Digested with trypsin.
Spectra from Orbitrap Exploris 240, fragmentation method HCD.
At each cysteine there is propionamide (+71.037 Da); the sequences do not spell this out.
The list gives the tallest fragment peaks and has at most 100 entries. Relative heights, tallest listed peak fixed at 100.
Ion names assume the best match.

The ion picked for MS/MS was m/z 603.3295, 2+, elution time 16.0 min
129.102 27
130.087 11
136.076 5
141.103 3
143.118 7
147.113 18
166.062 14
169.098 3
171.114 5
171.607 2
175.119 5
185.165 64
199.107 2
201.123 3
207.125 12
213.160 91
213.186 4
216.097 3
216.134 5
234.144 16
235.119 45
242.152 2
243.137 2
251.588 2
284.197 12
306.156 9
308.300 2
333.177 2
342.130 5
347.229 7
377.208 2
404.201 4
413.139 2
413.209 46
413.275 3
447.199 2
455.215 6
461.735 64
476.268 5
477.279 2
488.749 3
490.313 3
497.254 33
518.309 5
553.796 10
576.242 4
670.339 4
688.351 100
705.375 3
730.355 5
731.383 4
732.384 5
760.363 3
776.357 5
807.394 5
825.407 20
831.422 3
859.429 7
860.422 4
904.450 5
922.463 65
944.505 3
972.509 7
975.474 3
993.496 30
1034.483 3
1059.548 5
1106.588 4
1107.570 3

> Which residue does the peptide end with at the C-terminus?
K, lysine.

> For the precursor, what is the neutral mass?
The m/z less the proton mass (1.00728), all multiplied by 2, is 1204.644 Da.

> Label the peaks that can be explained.
y1 +K 147.11
y2 +S 234.14
y3 +L 347.23
y4 +E 476.27
y6 +PD 688.35
y7 +H 825.41
y7^2+ 413.21
y8 +P 922.46
y8^2+ 461.74
y9 +A 993.50
y9^2+ 497.25
y10 +L 1106.59
y10^2+ 553.80
b2 +VL 213.16
b3 +A 284.20
b5 +PH 518.31
b8 +PDE 859.43
b9 +L 972.51
b10 +S 1059.55
y1-H2O 129.10
y1-NH3 130.09
y2-H2O 216.13
y6-H2O 670.34
y7-H2O 807.39
y7-H2O^2+ 404.20
y8-H2O 904.45
a2 185.17
a5 490.31
AP-CO internal 141.10
AP internal 169.10
LS internal 201.12
PH-CO internal 207.13
PH internal 235.12
APH internal 306.16
PDE internal 342.13
PHPD internal 447.20
PDEL internal 455.22
PHPDE internal 576.24

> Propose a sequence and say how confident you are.
  VLAPHPDELSK (0.99)

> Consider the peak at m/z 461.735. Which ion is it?
m/z 461.735 = y8^2+; the last 8 residues (PHPDELSK), charge 2+.

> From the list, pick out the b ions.
b2, b3, b5, b8, b9 and b10.

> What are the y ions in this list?
y1, y2, y3, y4, y6, y7, y8, y9 and y10.

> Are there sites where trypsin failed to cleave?
Count: 0.